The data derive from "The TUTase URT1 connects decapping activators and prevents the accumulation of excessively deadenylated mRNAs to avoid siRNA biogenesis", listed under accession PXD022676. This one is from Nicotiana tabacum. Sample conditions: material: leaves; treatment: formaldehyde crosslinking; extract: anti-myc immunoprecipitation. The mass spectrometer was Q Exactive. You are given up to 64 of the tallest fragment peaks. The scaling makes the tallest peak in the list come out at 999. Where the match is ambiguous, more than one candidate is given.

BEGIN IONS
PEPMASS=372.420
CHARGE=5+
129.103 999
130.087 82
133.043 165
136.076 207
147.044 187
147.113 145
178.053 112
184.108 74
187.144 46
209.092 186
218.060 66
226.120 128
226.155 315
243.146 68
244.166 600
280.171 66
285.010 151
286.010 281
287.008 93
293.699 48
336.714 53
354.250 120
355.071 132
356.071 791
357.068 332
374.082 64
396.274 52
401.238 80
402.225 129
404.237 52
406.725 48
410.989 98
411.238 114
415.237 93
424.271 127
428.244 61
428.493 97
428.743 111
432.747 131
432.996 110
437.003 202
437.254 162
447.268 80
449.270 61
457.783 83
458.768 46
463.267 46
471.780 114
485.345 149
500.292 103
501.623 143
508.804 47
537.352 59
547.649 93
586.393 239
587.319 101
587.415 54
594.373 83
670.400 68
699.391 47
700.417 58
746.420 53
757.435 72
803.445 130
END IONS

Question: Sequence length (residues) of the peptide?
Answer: 16 residues.

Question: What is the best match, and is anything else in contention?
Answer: LNKYGRPLLGC(+57.02)TIKPK - 99%

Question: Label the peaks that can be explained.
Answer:
ion	m/z
y1	147.113
y2	244.166
y4	485.345
y5	586.393
y5^2+	293.699
y6	746.420
y7	803.445
y7^2+	402.225
y8^2+	458.768
y12^2+	670.400
y12^3+	447.268
y13^3+	501.623
b7^2+	415.237
b8^2+	471.780
y1-18	129.103
y1-17	130.087
y2-18	226.155
y3-18	354.250
b7-17^2+	406.725
b8-17^2+	463.267
int. GRPL	424.271
imm(C(cam))	133.043
imm(Y)	136.076

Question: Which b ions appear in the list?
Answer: b7 and b8.